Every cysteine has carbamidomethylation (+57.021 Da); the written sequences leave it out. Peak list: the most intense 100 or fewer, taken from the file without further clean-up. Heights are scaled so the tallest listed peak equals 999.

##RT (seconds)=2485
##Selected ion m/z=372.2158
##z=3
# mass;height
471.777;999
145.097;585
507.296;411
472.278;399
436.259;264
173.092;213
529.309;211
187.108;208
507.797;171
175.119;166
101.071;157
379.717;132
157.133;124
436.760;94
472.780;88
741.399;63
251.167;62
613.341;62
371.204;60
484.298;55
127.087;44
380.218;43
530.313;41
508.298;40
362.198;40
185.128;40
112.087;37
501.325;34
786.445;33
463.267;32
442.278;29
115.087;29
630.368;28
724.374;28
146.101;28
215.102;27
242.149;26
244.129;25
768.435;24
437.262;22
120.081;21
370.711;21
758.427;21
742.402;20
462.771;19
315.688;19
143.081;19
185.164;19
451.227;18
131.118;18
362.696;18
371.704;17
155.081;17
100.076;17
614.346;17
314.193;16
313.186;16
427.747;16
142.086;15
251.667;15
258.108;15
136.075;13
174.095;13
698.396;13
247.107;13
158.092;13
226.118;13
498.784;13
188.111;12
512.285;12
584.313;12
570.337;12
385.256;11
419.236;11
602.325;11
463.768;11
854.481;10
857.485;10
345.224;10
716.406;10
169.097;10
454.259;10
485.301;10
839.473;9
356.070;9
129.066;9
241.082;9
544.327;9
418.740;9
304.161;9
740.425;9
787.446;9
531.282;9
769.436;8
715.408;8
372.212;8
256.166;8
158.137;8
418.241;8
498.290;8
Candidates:
1. TAALQEGLRR (prob. 0.99)
Formula: C46H83N17O15 | Calculated mass: 1113.6255 Da | Explained intensity: 80% | Bonds covered: 7 of 9 | Source protein: Formimidoyltransferase-cyclodeaminase (FTCD, O95954) | Organism: Homo sapiens | Residues the ladder does not order: G7-R9
Assignments: Q immonium (101.071); R-NH3 immonium (112.087); AA-CO internal (115.087); AA internal (143.081); a_2 (145.097); a_2 13C (146.101); b_2-H2O (155.081); AL-CO internal (157.133); y_1-NH3 (158.092); AL-CO internal 13C (158.137); b_2 (173.092); b_2 13C (174.095); y_1 (175.119); AL internal (185.128); b_3-H2O (226.118); LQ internal (242.149); b_3 (244.129); y_4²⁺ (251.167); y_4²⁺ 13C (251.667); AAL internal (256.166); QE internal (258.108); ALQ internal (313.186); y_2-NH3 (314.193); y_5²⁺ (315.688); precursor³⁺ (372.212); y_6²⁺ (379.717); y_6²⁺ 13C (380.218); y_7-NH3²⁺ (427.747); y_7²⁺ (436.259); y_7²⁺ 13C (436.760); y_7²⁺ 13C2 (437.262); y_8-H2O²⁺ (462.771); y_8-NH3²⁺ (463.267); y_8-NH3²⁺ 13C (463.768); y_8²⁺ (471.777); y_8²⁺ 13C (472.278); y_8²⁺ 13C2 (472.780); y_4-NH3 (484.298); y_4-NH3 13C (485.301); y_9-H2O²⁺ (498.290); y_9-NH3²⁺ (498.784); y_4 (501.325); y_9²⁺ (507.296); y_9²⁺ 13C (507.797); y_9²⁺ 13C2 (508.298); y_5-NH3 (613.341); y_5-NH3 13C (614.346); y_5 (630.368); y_6-NH3 (741.399); y_6-NH3 13C (742.402); y_6 (758.427); y_7-NH3 (854.481)

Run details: The sample was taken from Homo sapiens. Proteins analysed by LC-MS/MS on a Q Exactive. Sample conditions: method: Q Exactive, LC-MS/MS. The peptides come from proteins digested with trypsin. The method of fragmentation was HCD.